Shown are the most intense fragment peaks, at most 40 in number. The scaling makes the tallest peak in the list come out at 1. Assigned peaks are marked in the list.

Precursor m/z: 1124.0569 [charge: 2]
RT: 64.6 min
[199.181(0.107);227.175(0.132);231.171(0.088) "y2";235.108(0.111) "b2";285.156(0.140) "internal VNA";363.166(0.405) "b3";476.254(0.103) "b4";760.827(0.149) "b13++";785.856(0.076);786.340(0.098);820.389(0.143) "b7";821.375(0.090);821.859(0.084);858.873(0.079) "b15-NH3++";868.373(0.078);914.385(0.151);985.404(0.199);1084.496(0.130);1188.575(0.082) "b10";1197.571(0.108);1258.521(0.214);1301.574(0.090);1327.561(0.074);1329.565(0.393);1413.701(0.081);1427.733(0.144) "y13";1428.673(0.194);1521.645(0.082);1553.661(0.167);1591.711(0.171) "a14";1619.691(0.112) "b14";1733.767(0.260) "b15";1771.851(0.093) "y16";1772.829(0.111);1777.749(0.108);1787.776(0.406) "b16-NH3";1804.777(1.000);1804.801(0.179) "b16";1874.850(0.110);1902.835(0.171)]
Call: YAQITNEPDRDGC[+57.0215]VNAVLLV [0.99]
PTMs: carbamidomethylation on C13
Theoretical neutral mass: 2246.1001 Da
Precursor mass error: -0.4 ppm
Explained intensity: 40%
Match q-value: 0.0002
Observed mass: 2246.099 Da
Residues whose order the peaks leave open: Y1-A2, T5-E7, P8-R10, D11-C13, V17-L18, L19-V20

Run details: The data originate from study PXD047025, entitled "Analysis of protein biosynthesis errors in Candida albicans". Organism: Candida albicans. The study develops mass spectrometry and bioinformatics pipelines to detect low-level amino acid misincorporation across the Candida albicans proteome. It compares a wild-type strain with an engineered strain that misincorporates leucine at high levels at CUG codons. Each lysate was split into 8 gel fractions, and the fractions were reinjected using exclusion lists. Recorded for this sample: strain: T0; genotype: wild type; material: cells; medium: YPD; time: exponential phase (OD 1.0-1.5). Cleavage enzyme: trypsin. Instrument | Q Exactive.